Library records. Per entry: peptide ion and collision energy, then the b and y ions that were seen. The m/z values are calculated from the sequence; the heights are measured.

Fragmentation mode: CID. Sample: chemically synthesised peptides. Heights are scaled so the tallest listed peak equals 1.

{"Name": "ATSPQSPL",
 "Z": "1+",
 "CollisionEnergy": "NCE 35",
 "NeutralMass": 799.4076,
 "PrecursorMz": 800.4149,
 "productMz": [316.187, 444.245, 485.235, 541.298, 572.267, 628.330, 669.320, 729.378],
 "int": [0.08, 0.02, 0.07, 1.00, 0.84, 0.60, 0.04, 0.02],
 "label": ["y3", "y4", "b5", "y5", "b6", "y6", "b7", "y7"]}

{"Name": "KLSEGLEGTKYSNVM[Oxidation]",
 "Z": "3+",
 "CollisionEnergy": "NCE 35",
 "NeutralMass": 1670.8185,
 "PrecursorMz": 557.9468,
 "productMz": [166.053, 265.122, 379.165, 458.261, 466.197, 515.282, 522.290, 603.822, 628.366, 629.260, 647.338, 704.359, 753.894, 757.355, 772.369, 915.424],
 "int": [0.09, 0.06, 0.04, 0.04, 0.03, 0.03, 0.07, 0.03, 0.04, 0.07, 0.10, 0.34, 1.00, 0.07, 0.03, 0.06],
 "label": ["y1", "y2", "y3", "b4", "y4", "b5", "b10^2+", "b11^2+", "b6", "y5", "b12^2+", "b13^2+", "b14^2+", "y6", "y14^2+", "y8"]}

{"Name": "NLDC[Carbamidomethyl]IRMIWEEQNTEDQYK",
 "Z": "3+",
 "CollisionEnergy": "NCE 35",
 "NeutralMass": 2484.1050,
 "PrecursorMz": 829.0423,
 "productMz": [310.176, 341.656, 343.161, 386.692, 438.235, 449.201, 452.212, 503.192, 508.754, 513.230, 553.262, 577.752, 601.794, 616.276, 642.273, 666.315, 682.304, 730.837, 735.313, 772.377, 783.352, 791.855, 794.866, 851.887, 857.375, 897.395, 902.411, 903.418, 935.425, 966.933, 991.967, 1016.502, 1024.446, 1025.453, 1071.983, 1088.475, 1129.496, 1154.496, 1170.007, 1186.038, 1202.581, 1283.539, 1331.624, 1460.666, 1469.618],
 "int": [0.07, 0.02, 0.05, 0.02, 0.07, 0.02, 0.07, 0.05, 0.14, 0.09, 0.26, 0.05, 0.19, 0.12, 0.14, 0.28, 0.21, 0.40, 0.19, 0.37, 0.53, 0.35, 0.67, 0.16, 0.14, 0.53, 0.33, 0.23, 0.26, 0.21, 0.14, 0.67, 0.16, 0.33, 0.19, 0.35, 1.00, 0.16, 0.58, 0.02, 0.16, 0.12, 0.14, 0.07, 0.12],
 "label": ["y2", "y5^2+", "b3", "b6^2+", "y3", "y7^2+", "b7^2+", "b4", "b8^2+", "y8^2+", "y4", "y9^2+", "b9^2+", "b5", "y10^2+", "b10^2+", "y5", "b11^2+", "y11^2+", "b6", "y6", "y12^2+", "b12^2+", "b13^2+", "y13^2+", "y7", "b14^2+", "b7", "y14^2+", "b15^2+", "y15^2+", "b8", "b16^2+", "y8", "y16^2+", "b17^2+", "y17^2+", "y9", "b18^2+", "y18^2+", "b9", "y10", "b10", "b11", "y11"]}

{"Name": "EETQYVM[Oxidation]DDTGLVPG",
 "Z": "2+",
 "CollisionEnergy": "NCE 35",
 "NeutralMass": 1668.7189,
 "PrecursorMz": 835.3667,
 "productMz": [272.160, 488.199, 651.262, 750.330, 773.368, 897.366, 920.403, 1019.471, 1182.535, 1285.489, 1398.573, 1497.641],
 "int": [0.03, 0.02, 0.07, 0.08, 0.04, 0.04, 0.08, 0.03, 0.02, 0.02, 0.11, 1.00],
 "label": ["y3", "b4", "b5", "b6", "y8", "b7", "y9", "y10", "y11", "b11", "b12", "b13"]}

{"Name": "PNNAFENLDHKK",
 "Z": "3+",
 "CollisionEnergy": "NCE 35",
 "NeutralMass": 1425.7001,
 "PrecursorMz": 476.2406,
 "productMz": [147.113, 206.637, 212.103, 326.146, 377.714, 397.183, 412.267, 515.769, 527.294, 544.251, 551.288, 608.309, 640.378, 640.805, 665.331, 673.294, 754.421, 787.337, 1015.448],
 "int": [0.07, 0.21, 0.29, 0.14, 0.14, 0.29, 0.14, 0.14, 0.36, 0.21, 0.21, 0.71, 0.14, 0.79, 1.00, 0.21, 0.14, 0.14, 0.14],
 "label": ["y1", "y3^2+", "b2", "b3", "y6^2+", "b4", "y3", "y8^2+", "y4", "b5", "y9^2+", "y10^2+", "y5", "b11^2+", "y11^2+", "b6", "y6", "b7", "b9"]}

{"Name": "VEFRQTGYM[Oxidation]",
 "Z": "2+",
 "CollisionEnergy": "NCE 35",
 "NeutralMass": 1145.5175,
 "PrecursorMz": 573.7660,
 "productMz": [166.053, 229.118, 329.117, 376.187, 386.138, 459.711, 487.186, 491.243, 524.232, 532.288, 615.244, 660.346, 761.394, 771.345, 818.416, 918.414, 981.479, 1047.456],
 "int": [0.09, 0.17, 0.20, 0.02, 0.22, 1.00, 0.18, 0.05, 0.08, 0.12, 0.05, 0.16, 0.44, 0.10, 0.22, 0.49, 0.62, 0.03],
 "label": ["y1", "b2", "y2", "b3", "y3", "y7^2+", "y4", "b8^2+", "y8^2+", "b4", "y5", "b5", "b6", "y6", "b7", "y7", "b8", "y8"]}

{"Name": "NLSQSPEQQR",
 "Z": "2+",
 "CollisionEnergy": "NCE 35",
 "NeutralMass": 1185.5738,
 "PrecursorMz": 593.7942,
 "productMz": [175.119, 228.134, 303.178, 315.166, 329.169, 372.685, 431.236, 436.715, 443.225, 480.231, 530.257, 536.773, 560.279, 627.310, 657.331, 744.363, 756.352, 872.422, 884.411, 959.454, 1012.469],
 "int": [0.04, 0.40, 0.12, 0.13, 0.02, 0.01, 0.11, 0.07, 0.14, 0.55, 0.42, 0.25, 0.07, 0.02, 0.96, 1.00, 0.09, 0.46, 0.10, 0.98, 0.09],
 "label": ["y1", "b2", "y2", "b3", "y5^2+", "y6^2+", "y3", "y7^2+", "b4", "y8^2+", "b5", "y9^2+", "y4", "b6", "y5", "y6", "b7", "y7", "b8", "y8", "b9"]}

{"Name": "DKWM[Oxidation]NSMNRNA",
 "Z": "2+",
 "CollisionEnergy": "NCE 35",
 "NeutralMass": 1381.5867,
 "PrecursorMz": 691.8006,
 "productMz": [244.129, 360.199, 430.208, 474.242, 477.200, 570.240, 577.244, 590.255, 605.282, 634.287, 647.277, 778.319, 806.357, 909.359, 953.393, 1023.402, 1139.472],
 "int": [0.07, 0.05, 0.16, 0.12, 0.02, 0.14, 0.48, 0.21, 0.16, 1.00, 0.61, 0.02, 0.34, 0.12, 0.30, 0.04, 0.38],
 "label": ["b2", "y3", "b3", "y4", "y8^2+", "y9^2+", "b4", "b9^2+", "y5", "y10^2+", "b10^2+", "b6", "y7", "b7", "y8", "b8", "y9"]}